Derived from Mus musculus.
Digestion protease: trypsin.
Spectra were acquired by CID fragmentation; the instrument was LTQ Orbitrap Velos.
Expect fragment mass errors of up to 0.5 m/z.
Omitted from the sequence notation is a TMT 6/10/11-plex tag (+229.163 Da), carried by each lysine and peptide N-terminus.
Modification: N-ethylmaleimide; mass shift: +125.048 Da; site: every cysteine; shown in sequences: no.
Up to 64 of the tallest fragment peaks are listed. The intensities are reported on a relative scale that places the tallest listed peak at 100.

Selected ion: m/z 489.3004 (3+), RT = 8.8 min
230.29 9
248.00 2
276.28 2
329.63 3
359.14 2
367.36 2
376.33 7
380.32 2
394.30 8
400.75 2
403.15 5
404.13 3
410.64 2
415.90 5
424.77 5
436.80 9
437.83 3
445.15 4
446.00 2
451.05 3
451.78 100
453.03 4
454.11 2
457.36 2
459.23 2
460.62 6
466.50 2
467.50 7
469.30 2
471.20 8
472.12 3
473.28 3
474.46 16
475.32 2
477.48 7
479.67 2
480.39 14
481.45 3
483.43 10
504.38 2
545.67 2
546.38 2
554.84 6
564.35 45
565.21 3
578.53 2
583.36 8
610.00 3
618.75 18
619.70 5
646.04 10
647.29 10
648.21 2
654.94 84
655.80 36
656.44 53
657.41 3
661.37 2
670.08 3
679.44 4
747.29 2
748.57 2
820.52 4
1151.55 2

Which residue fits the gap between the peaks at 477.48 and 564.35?
The step is 86.87; serine (S) has residue mass 87.03 and matches it.

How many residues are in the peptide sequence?
Length: 7 residues.

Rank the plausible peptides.
AKEDSTK
Reliability: 99%

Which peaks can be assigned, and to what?
376.33 -> y1 | 451.78 -> b4^2+ | 477.48 -> y2 | 483.43 -> precursor-H2O^3+ | 564.35 -> y3 | 565.21 -> y3 13C | 583.36 -> y6^2+ | 679.44 -> y4

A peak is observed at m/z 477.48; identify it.
m/z 477.48: y2, the last 2 residues (TK), charge 1+.

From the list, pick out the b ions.
b4.

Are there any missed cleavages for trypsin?
No cut occurred after K2, so the count is 1.

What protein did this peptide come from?
Mitochondrial import inner membrane translocase subunit Tim21 (Timm21, Q8CCM6), residues 73 to 79.